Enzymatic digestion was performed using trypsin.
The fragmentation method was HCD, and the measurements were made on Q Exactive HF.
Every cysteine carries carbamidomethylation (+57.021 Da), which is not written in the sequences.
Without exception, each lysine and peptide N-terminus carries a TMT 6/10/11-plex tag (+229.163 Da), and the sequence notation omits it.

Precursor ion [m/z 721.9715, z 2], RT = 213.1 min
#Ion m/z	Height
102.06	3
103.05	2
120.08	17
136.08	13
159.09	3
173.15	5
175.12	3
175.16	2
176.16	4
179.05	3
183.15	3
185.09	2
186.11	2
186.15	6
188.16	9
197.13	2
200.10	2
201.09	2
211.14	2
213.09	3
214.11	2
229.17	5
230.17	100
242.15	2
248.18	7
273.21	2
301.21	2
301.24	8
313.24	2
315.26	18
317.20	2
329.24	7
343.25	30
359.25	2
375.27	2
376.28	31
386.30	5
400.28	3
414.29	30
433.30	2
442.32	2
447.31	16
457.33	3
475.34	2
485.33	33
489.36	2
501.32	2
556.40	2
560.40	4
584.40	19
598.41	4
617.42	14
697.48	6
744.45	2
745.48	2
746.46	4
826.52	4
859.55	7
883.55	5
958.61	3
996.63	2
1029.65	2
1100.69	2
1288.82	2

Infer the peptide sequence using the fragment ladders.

Given a precursor m/z of 721.9715 and a charge of 2+, the neutral mass equals 1441.928 Da.

The y series goes from the C-terminus, and its starting value is water plus a proton (19.018):
y1 376.28: +357.26 = K(+229.16)
y2 447.31: +71.03 = A
y3 560.40: +113.09 = L/I
y4 617.42: +57.02 = G
y5 746.46: +129.04 = E
y6 859.55: +113.09 = L/I
y7 958.61: +99.06 = V
y8 1029.65: +71.04 = A
y9 1100.69: +71.04 = A
Delta (MH+ - last y): 342.25 = L/I with the terminal +229.16

Series: b; read from: N-terminus; start: a proton (1.007):
b1 343.25: +342.24 = L/I with the terminal +229.16
b2 414.29: +71.04 = A
b3 485.33: +71.04 = A
b4 584.40: +99.07 = V
b5 697.48: +113.08 = L/I
b6 826.52: +129.04 = E
b7 883.55: +57.03 = G
b8 996.63: +113.08 = L/I
End of the b ladder to MH+ - H2O: 428.30 = possibly A + K(+229.16)

matched_peptide = LAAVLEGLAK; calculated_mass = 1441.927 Da. The steps do not tell L from I, so the letters chosen there are not shown by the ladders.

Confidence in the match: high, 99%
Peak annotations: 102.06 is Imm-E | 230.17 is intact tag | 242.15 is int. AAV | 315.26 is a1 | 343.25 is b1 | 359.25 is y1-NH3 | 376.28 is y1 | 386.30 is a2 | 414.29 is b2 | 447.31 is y2 | 457.33 is a3 | 485.33 is b3 | 556.40 is a4 | 560.40 is y3 | 584.40 is b4 | 617.42 is y4 | 697.48 is b5 | 746.46 is y5 | 826.52 is b6 | 859.55 is y6 | 883.55 is b7 | 958.61 is y7 | 996.63 is b8 | 1029.65 is y8 | 1100.69 is y9